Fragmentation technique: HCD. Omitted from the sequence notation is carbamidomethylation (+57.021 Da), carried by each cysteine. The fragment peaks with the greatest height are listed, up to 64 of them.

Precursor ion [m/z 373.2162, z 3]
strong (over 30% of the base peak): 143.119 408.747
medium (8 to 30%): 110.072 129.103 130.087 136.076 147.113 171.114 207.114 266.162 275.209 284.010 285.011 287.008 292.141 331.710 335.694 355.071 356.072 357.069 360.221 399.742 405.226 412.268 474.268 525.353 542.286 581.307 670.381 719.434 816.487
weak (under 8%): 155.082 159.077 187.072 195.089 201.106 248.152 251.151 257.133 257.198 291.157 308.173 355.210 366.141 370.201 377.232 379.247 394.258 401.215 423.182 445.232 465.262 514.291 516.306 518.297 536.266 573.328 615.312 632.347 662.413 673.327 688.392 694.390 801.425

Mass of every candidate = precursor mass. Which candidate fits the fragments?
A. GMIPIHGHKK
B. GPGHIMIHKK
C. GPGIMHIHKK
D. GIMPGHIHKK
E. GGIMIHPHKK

Candidate D. Counting the matched b and y ions gives 7 for A, 5 for B, 7 for C, 12 for D and 3 for E.

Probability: 99%
Explained peaks: 110.072 is immonium H | 129.103 is y1-H2O | 130.087 is y1-NH3 | 143.119 is a2 | 147.113 is y1 | 155.082 is internal PG | 171.114 is b2 | 195.089 is internal GH | 251.151 is internal HI | 257.198 is y2-H2O | 266.162 is internal HK | 275.209 is y2 | 292.141 is internal PGH | 308.173 is internal GHI | 331.710 is y5 2+ | 360.221 is y6 2+ | 379.247 is internal IHK | 394.258 is y3-H2O | 405.226 is internal PGHI | 408.747 is y7 2+ | 412.268 is y3 | 423.182 is internal MPGH | 445.232 is internal GHIH | 474.268 is y8 2+ | 516.306 is internal HIHK | 525.353 is y4 | 542.286 is internal PGHIH | 662.413 is y5 | 670.381 is internal PGHIHK | 719.434 is y6 | 816.487 is y7